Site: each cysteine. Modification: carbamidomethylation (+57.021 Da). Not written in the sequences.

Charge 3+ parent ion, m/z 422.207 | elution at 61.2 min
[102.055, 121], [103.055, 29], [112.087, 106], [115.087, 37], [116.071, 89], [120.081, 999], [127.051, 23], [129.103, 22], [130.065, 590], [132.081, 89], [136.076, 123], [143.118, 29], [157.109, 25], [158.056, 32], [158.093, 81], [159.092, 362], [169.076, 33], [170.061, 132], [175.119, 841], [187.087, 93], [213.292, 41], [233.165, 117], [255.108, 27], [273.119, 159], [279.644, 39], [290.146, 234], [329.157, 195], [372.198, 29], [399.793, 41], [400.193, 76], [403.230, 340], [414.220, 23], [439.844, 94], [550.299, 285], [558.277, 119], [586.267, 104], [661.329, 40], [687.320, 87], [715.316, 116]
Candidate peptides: {"GDRAWEFIDR": "confident"}
Modified residues: none; Calculated monoisotopic mass: 1263.5996 Da; Explained intensity: 72%; Bonds covered: 7 of 9; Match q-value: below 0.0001; Observed mass: 1263.599 Da
Ions assigned:
- 175.119: y1+
- 290.146: y2+
- 403.230: y3+
- 550.299: y4+
- 329.157: b3+
- 400.193: b4+
- 586.267: b5+
- 715.316: b6+
- 157.109: y1-H2O+
- 158.093: y1-NH3+
- 273.119: y2-NH3+
- 661.329: y5-H2O+
- 372.198: a4+
- 558.277: a5+
- 687.320: a6+
- 102.055: Imm-E
- 112.087: Imm-R-NH3
- 120.081: Imm-F
- 159.092: Imm-W

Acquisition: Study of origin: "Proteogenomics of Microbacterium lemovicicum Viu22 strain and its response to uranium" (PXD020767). Sample from Microbacterium sp. LEw-1055. Recorded for this sample: strain: Viu22. The digesting enzyme was trypsin. Acquired on Q Exactive HF.